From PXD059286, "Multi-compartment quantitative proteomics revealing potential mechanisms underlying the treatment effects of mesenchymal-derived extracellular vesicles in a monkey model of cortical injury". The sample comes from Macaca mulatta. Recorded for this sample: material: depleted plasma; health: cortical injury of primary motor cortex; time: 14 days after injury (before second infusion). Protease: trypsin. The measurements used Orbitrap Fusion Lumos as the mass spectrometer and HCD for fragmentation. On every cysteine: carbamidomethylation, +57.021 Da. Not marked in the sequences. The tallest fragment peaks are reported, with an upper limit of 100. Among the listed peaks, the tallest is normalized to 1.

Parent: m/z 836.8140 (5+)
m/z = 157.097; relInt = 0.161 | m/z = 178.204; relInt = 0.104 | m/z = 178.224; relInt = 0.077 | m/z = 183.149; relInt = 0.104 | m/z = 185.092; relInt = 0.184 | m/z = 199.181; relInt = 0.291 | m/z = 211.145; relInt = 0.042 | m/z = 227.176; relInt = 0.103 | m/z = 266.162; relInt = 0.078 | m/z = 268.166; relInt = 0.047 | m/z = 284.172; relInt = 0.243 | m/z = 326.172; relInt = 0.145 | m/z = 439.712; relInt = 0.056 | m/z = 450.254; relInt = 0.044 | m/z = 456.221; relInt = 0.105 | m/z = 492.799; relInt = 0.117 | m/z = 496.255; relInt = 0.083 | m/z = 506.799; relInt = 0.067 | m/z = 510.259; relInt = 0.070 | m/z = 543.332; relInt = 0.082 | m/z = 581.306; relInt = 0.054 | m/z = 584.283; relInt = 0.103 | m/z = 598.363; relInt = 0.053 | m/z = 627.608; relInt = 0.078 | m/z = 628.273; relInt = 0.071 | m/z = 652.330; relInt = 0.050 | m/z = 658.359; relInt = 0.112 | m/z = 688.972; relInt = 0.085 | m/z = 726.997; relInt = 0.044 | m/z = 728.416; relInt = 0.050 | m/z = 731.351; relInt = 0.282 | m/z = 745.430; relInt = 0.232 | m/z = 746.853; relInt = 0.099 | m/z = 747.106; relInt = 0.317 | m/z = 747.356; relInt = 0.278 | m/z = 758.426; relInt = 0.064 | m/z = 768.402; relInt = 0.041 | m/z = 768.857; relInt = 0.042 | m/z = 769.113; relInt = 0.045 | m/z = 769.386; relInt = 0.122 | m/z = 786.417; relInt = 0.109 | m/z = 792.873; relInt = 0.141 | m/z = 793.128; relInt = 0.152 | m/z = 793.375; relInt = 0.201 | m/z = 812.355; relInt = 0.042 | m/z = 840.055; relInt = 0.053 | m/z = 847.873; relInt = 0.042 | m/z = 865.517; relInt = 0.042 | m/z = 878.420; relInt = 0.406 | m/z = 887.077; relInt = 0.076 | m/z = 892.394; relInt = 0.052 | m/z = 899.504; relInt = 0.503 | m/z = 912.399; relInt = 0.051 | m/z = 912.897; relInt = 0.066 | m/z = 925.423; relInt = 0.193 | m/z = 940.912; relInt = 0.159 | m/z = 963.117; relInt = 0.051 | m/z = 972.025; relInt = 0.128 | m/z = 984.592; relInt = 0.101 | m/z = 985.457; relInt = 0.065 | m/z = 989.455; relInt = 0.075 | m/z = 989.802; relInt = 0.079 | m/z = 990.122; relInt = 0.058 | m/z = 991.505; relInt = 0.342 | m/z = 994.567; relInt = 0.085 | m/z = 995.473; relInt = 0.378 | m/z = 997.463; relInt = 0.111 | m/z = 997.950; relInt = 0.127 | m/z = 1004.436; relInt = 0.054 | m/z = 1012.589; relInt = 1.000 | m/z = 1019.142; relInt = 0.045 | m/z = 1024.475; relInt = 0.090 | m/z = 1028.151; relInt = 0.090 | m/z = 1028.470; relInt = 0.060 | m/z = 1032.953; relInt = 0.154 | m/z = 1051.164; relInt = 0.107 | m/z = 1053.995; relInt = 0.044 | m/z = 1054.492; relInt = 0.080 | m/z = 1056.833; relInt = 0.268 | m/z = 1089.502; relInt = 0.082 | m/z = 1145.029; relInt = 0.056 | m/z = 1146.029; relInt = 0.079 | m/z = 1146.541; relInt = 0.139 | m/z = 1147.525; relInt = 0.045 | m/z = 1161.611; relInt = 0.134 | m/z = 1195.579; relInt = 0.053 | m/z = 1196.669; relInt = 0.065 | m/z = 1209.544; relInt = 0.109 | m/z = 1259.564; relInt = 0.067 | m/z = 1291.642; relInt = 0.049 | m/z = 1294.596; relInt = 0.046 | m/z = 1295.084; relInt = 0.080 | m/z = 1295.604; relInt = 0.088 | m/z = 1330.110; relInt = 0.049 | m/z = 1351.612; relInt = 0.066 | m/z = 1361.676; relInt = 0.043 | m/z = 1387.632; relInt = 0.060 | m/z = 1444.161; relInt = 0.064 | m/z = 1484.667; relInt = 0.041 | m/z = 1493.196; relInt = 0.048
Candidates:
1. LLQDKFPGIPSPLDAAVECHRGECQAEGILFFQGDHK | 99%
Mods: only the fixed ones
Molecular formula: C185H283N51O56S2
Monoisotopic mass: 4179.0306 Da
Bond coverage: 21 of 36
Precursor neutral mass: 4179.034 Da
Order not shown by the fragments: Q3-K5, P7-G8, A16-V17, C19-Q25, A26-E27, G28-I29, G34-D35, H36-K37
Labelled peaks:
* 157.10 = int PS-CO
* 183.15 = int IP-CO
* 185.09 = int PS
* 199.18 = a2
* 211.15 = int IP
* 227.18 = b2
* 266.16 = y2-H2O
* 268.17 = int PGI
* 284.17 = y2
* 326.17 = int PLD
* 439.71 = y7++
* 450.25 = b8++
* 456.22 = y4
* 496.26 = y8++
* 506.80 = b9++
* 510.26 = int PSPLD
* 581.31 = y10++
* 584.28 = y5
* 598.36 = b5
* 731.35 = y6
* 745.43 = b6
* 878.42 = y7
* 887.08 = y23+++
* 899.50 = b8
* 925.42 = y24+++
* 963.12 = y25+++
* 984.59 = a9
* 991.51 = y8
* 994.57 = b9-H2O
* 995.47 = y26+++
* 1012.59 = b9
* 1024.48 = y27+++
* 1056.83 = y28+++
* 1145.03 = y19++
* 1161.61 = y10
* 1196.67 = b11
* 1209.54 = y20++
* 1294.60 = y22++
* 1330.11 = y23++
* 1361.68 = y12
* 1387.63 = y24++
* 1444.16 = y25++